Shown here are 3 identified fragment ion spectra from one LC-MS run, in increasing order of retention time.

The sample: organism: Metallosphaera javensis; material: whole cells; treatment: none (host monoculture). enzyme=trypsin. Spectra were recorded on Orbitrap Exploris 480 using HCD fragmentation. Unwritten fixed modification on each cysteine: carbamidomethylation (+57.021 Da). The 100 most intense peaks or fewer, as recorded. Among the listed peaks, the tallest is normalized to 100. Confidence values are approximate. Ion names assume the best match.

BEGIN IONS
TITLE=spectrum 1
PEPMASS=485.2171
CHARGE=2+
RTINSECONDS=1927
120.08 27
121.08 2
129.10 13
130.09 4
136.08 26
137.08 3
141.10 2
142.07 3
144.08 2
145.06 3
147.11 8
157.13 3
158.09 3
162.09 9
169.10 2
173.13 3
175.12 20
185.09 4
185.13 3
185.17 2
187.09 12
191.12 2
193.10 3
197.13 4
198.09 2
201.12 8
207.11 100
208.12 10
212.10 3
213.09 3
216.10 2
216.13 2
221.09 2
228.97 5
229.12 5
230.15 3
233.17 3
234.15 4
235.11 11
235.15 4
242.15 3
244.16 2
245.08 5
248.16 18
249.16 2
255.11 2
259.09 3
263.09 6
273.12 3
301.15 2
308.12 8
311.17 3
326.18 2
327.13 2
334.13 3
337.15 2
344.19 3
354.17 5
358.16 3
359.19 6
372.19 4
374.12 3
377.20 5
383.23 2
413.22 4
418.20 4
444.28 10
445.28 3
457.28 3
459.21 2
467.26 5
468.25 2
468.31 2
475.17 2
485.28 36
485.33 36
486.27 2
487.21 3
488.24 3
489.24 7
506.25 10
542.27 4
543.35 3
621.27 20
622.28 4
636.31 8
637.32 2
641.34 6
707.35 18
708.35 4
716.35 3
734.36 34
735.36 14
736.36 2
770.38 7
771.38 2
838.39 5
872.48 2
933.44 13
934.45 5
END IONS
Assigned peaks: 175.12 y1 +R | 418.20 y4 +GAD | 489.24 y5 +A | 636.31 y6 +F | 707.35 y7 +A | 354.17 y7++ | 838.39 y8 +M | 263.09 b2 +MM | 334.13 b3 +A | 158.09 y1-NH3 | 273.12 y2-NH3 | 245.08 b2-H2O | 120.08 imm F | 121.08 imm F isotope | 637.32 y6 isotope | 708.35 y7 isotope
Proposed sequence: MMAFAGADR (0.99)
Monoisotopic mass: 968.4208 Da | Mass error: -1.2 ppm | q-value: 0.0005 | Residues whose order the peaks leave open: G6-D8
Likely interfering peptide: SFLDEETK, charge 2, m/z 484.73; its peaks: 147.11 y1 | 235.11 b2 | 248.16 y2 | 377.20 y3 | 506.25 y4 | 621.27 y5 | 734.36 y6

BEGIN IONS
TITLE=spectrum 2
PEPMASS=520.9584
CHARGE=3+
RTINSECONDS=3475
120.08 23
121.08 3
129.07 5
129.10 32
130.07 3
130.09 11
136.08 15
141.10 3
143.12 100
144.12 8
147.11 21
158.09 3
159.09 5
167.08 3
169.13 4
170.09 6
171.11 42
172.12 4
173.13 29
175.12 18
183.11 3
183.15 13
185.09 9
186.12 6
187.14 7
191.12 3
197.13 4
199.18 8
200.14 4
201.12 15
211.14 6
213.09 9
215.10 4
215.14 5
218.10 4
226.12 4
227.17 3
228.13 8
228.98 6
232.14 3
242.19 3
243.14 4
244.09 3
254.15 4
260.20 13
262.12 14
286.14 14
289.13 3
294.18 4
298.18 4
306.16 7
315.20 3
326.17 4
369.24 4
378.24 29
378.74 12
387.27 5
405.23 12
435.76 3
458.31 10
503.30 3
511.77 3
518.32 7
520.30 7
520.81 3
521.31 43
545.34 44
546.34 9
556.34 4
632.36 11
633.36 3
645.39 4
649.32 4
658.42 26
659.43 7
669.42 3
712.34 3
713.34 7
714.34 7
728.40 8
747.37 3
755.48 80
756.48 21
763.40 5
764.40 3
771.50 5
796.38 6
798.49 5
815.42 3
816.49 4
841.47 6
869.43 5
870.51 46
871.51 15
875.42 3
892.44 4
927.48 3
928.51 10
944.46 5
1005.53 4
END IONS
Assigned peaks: 175.12 y1 +R | 306.16 y2 +M | 405.23 y3 +V | 518.32 y4 +L | 632.36 y5 +N | 763.40 y6 +M | 892.44 y7 +E | 1005.53 y8 +L | 201.12 b2 +SL | 556.34 b5 +NKL | 669.42 b6 +L | 798.49 b7 +E | 158.09 y1-NH3 | 289.13 y2-NH3 | 875.42 y7-NH3 | 183.11 b2-H2O | 173.13 a2 | 633.36 y5 isotope | 764.40 y6 isotope
Proposed sequence: SLNKLLEMNLVMR (0.90)
Monoisotopic mass: 1559.8528 Da | Mass error: +0.4 ppm | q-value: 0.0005 | Residues whose order the peaks leave open: S1-L2, N3-L5

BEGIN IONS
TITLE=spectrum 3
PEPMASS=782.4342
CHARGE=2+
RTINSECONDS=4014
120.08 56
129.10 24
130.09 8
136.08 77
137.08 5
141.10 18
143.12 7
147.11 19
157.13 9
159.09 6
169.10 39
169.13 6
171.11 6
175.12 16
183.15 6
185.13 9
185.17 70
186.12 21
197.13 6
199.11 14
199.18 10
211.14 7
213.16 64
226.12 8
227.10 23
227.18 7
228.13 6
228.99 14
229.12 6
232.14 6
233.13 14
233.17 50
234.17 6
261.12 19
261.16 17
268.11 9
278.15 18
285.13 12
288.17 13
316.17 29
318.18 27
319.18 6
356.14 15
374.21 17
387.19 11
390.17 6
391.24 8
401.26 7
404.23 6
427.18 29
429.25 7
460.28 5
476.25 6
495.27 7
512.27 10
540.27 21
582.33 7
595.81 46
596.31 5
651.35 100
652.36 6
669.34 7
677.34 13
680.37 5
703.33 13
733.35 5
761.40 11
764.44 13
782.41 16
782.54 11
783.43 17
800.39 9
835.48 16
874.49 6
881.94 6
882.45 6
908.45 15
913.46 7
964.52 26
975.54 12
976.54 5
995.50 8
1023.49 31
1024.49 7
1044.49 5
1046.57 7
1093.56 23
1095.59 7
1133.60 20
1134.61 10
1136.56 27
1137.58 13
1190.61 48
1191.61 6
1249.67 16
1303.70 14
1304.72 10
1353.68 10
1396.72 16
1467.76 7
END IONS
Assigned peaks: 147.11 y1 +K | 460.28 y4 +ELA | 761.40 y7 +SDV | 874.49 y8 +I | 975.54 y9 +T | 1046.57 y10 +A | 1133.60 y11 +S | 1303.70 y13 +GL | 261.16 b2 +FI | 318.18 b3 +G | 129.10 y1-H2O | 130.09 y1-NH3 | 233.17 a2 | 120.08 imm F | 234.17 a2 isotope | 319.18 b3 isotope | 976.54 y9 isotope | 1134.61 y11 isotope | 1304.72 y13 isotope
Proposed sequence: FIGLSATISDVELAK (0.99)
Monoisotopic mass: 1562.8556 Da | Mass error: -1.1 ppm | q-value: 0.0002 | Residues whose order the peaks leave open: F1-I2, S9-V11, E12-A14